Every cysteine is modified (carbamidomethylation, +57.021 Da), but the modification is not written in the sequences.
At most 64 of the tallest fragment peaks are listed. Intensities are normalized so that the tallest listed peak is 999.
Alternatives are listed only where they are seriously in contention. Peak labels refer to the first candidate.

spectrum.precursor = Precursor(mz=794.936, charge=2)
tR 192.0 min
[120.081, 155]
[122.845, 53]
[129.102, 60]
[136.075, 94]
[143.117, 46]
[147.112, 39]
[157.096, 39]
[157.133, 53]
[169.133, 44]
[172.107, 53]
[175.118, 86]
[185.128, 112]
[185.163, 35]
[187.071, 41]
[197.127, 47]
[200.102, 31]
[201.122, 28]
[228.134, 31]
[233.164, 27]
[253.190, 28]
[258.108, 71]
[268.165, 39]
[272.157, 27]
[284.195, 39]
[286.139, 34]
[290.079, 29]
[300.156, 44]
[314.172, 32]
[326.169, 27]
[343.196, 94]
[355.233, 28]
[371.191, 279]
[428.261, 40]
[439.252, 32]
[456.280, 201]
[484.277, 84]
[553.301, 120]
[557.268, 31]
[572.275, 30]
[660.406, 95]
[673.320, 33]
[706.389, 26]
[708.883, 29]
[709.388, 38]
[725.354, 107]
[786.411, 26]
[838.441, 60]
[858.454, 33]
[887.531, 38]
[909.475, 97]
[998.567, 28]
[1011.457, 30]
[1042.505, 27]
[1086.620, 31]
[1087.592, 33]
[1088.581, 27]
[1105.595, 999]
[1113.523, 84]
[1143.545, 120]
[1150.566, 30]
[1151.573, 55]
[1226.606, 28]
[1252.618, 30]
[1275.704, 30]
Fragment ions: 175.12 = y1; 725.35 = y7; 838.44 = y8; 909.48 = y9; 1105.60 = y11; 553.30 = y11^2; 1275.70 = y13; 185.13 = b2; 314.17 = b3; 371.19 = b4; 484.28 = b5; 1087.59 = y11-H2O; 157.13 = a2; 343.20 = a4; 456.28 = a5; 169.13 = int(PV-CO); 187.07 = int(EG); 197.13 = int(PV); 258.11 = int(AEG); 268.17 = int(GIP); 284.20 = int(VAL); 300.16 = int(EGI); 120.08 = imm. F
Interpretation: IAEGIPVALGSAFTSR [0.99]
Modified residues: none; Calculated mass: 1587.8621 Da; Cleavages seen: 8 of 15; Measured neutral mass: 1587.857 Da; Specificity: one end was not made by the enzyme

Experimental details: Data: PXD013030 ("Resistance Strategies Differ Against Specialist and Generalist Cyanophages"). The study examines how naturally resistant marine Synechococcus cyanobacteria resist infection by specialist and generalist cyanophages, and whether resistance acts outside the cell (blocking entry) or inside it (arrest during infection). Proteomics was run on cyanobacterial cultures infected with cyanophages, plus an uninfected culture. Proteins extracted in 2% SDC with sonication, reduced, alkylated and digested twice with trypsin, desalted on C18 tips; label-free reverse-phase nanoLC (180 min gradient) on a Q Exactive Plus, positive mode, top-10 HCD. Conditions of this sample: organism: Synechococcus; treatment: cyanophage infection. Protease used: trypsin. Fragment ions were generated by HCD.